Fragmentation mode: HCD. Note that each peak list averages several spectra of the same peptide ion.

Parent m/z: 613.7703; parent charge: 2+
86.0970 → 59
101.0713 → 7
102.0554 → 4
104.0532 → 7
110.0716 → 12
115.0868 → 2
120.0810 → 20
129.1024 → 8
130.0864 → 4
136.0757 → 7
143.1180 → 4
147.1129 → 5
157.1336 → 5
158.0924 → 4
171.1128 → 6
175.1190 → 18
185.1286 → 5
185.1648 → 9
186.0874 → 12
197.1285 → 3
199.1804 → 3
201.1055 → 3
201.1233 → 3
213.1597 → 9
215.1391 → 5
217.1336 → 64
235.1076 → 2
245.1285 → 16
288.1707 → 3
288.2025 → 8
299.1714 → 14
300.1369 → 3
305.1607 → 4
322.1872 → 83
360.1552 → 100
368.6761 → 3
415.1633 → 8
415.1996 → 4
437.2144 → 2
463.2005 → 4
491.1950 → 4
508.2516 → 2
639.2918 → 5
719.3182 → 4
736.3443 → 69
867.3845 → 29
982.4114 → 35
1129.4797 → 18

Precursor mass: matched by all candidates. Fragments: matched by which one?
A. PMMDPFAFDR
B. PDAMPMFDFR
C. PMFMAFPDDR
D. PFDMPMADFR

PFDMPMADFR, labeled D. Number of matched b and y ions: 6 for A, 5 for B, 2 for C and 13 for D.

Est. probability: 99%
Fragment annotation:
M immonium	104.0532
F immonium	120.0810
y1-NH3+	158.0924
y1+	175.1190
a2+	217.1336
b2+	245.1285
int PMA	300.1369
y2-NH3+	305.1607
y2+	322.1872
b3+	360.1552
y6++	368.6761
int PMAD	415.1633
y3+	437.2144
a4+	463.2005
b4+	491.1950
y4+	508.2516
y5+	639.2918
y6-NH3+	719.3182
y6+	736.3443
y7+	867.3845
y8+	982.4114
y9+	1129.4797